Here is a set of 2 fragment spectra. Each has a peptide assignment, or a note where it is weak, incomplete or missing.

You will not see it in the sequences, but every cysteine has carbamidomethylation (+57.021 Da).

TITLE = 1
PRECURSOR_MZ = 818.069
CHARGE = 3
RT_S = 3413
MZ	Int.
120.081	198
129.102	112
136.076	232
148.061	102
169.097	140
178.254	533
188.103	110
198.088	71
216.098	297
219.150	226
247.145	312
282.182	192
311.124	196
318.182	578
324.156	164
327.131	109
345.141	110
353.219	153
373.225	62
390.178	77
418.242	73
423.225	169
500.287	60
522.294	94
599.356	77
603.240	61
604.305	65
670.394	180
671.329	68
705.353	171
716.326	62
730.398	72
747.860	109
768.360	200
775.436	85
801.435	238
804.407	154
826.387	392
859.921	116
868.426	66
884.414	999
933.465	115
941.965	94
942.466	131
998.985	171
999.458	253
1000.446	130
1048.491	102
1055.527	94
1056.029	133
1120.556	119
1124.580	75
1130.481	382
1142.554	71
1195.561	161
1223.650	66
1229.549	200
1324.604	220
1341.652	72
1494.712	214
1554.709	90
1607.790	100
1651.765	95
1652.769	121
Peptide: none found

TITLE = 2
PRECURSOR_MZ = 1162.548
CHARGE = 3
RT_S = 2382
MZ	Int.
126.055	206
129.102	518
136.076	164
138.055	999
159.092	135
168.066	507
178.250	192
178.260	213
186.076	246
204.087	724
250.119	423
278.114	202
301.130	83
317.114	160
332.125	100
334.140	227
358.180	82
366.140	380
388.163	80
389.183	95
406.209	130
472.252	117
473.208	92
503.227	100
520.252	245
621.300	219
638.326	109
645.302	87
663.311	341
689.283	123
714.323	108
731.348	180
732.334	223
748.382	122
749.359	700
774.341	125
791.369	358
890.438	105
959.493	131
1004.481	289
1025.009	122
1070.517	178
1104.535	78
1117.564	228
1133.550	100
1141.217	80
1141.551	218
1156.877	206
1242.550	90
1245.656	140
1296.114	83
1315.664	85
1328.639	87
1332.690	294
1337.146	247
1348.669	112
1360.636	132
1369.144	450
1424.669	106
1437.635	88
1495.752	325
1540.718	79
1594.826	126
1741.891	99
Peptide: NYKNTQPIM[Oxidation]NTN[Deamidated]GSYFVYSKLNVQKSNWE with an M+1 precursor
Probability correct: 0.80
Alternative assignments: NYKNTQPIM[Oxidation]N[Deamidated]TNGSYFVYSKLNVQKSNWE with an M+1 precursor [0.05]
Peak annotations under the best match: {"334.140": "y2", "663.311": "y5", "791.369": "y6", "890.438": "y7", "1004.481": "y8", "1117.564": "y9", "1245.656": "y10", "1332.690": "y11", "1495.752": "y12", "748.382": "y12^2", "1594.826": "y13", "1741.891": "y14", "1025.009": "y17^2", "278.114": "b2", "406.209": "b3", "520.252": "b4", "621.300": "b5", "749.359": "b6", "959.493": "b8", "645.302": "y5-H2O", "774.341": "y6-NH3", "1315.664": "y11-NH3", "389.183": "b3-NH3", "503.227": "b4-NH3", "731.348": "b6-H2O", "732.334": "b6-NH3", "250.119": "a2", "301.130": "int(NW)", "358.180": "int(PIM[Oxidation])", "388.163": "int(SNW)", "472.252": "int(KNTQ)", "136.076": "imm(Y)", "159.092": "imm(W)"}

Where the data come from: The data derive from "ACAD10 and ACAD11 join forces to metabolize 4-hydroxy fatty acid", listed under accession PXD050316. The sample is from Homo sapiens. Experimental condition: material: cell lysate affinity pull-down; extract: anti-HA pull-down. The digesting enzyme was Glu-C. MS instrument: Orbitrap Fusion Lumos | fragmentation: HCD.